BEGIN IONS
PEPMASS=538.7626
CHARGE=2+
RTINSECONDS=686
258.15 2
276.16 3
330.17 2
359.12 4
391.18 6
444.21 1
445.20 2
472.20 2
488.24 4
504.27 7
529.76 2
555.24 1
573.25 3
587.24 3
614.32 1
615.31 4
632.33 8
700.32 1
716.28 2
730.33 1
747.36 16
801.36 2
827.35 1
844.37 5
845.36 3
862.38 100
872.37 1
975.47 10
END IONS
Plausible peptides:
* TLDDQIDEK: 99%
Calculated mass: 1075.5033 Da
Precursor error: +6.8 ppm
Cleavages seen: 7 of 8
Neutral mass: 1075.511 Da
Fragment assignments: y_7 = 862.38 | y_6 = 747.36 | y_8 = 975.47 | y_5 = 632.33 | y_4 = 504.27 | y_3 = 391.18 | y_7-H2O = 844.37 | internal-DDQ = 359.12 | y_8²⁺ = 488.24 | y_5-NH3 = 615.31 | y_7-NH3 = 845.36 | y_2 = 276.16 | b_5 = 573.25 | y_2-H2O = 258.15 | internal-LDDQ = 472.20 | b_7 = 801.36 | b_4 = 445.20 | precursor-H2O²⁺ = 529.76 | b_3 = 330.17 | b_5-H2O = 555.24 | y_6-NH3 = 730.33

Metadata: Species listed for the study: Pichia kudriavzevii and Pichia kluyveri. The study examines the physiological strategies by which native Pichia yeasts antagonise the grey mould fungus Botrytis cinerea. Proteomes of Pichia kluyveri and Pichia kudriavzevii grown in mono-culture were profiled by label-free proteomics; only one run per species is deposited here. Sample conditions: material: cells from culture; treatment: mono-culture. Digestion enzyme: trypsin. Acquisition instrument: timsTOF Pro.